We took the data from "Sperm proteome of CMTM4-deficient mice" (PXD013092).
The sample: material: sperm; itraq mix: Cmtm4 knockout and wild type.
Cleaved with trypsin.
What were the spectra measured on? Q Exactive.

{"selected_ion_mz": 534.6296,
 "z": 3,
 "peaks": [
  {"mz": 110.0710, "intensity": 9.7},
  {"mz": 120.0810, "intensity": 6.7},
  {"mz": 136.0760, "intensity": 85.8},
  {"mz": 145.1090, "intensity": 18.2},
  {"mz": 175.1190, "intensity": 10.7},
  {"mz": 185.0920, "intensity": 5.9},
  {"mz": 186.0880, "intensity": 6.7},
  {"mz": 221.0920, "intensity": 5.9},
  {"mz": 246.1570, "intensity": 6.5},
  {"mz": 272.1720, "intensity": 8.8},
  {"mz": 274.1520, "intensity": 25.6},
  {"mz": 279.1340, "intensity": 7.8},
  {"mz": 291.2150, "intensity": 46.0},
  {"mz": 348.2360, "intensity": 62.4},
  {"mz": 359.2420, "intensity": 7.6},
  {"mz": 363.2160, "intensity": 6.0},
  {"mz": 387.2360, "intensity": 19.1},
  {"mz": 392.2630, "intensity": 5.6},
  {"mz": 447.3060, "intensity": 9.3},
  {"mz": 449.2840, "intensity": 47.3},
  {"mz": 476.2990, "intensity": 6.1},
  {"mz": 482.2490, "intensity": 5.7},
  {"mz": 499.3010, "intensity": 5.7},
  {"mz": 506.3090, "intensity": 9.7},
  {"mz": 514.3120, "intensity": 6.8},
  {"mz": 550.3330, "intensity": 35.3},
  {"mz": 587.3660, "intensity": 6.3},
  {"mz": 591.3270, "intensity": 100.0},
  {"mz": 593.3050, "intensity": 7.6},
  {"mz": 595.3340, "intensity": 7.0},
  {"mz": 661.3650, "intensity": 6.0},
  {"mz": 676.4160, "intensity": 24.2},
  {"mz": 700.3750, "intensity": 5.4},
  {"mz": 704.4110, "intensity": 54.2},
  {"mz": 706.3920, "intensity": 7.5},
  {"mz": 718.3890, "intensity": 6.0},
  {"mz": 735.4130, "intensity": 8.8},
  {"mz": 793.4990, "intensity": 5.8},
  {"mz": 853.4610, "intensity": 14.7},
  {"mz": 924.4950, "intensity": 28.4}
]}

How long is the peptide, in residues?
It contains 12 residues.

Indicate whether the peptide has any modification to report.
Yes. What should be reported: an iTRAQ 4-plex tag on the N-terminus and an iTRAQ 4-plex tag on K12.

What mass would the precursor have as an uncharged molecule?
Multiplying (m/z − 1.00728) by 3 gives a neutral mass of 1600.867 Da.

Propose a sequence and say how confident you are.
(itraq4)-EIFGLYGQTTGK(itraq4) [0.99]

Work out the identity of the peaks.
[(591.3270, "b4+"), (136.0760, "Imm-Y"), (348.2360, "y2+"), (704.4110, "b5+"), (449.2840, "y3+"), (291.2150, "y1+"), (550.3330, "y4+"), (924.4950, "b7+"), (274.1520, "b1+"), (676.4160, "a5+"), (387.2360, "b2+"), (145.1090, "cleaved tag"), (506.3090, "a3+"), (735.4130, "y6+"), (359.2420, "a2+"), (120.0810, "Imm-F"), (186.0880, "int. GQ"), (246.1570, "a1+"), (718.3890, "y6-NH3+"), (661.3650, "y5-NH3+"), (221.0920, "int. YG")]

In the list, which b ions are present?
b1, b2, b4, b5 and b7.

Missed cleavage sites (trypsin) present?
No site was missed.

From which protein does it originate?
small monomeric GTPase (Sar1a, Q99JZ4), residues 149 to 160.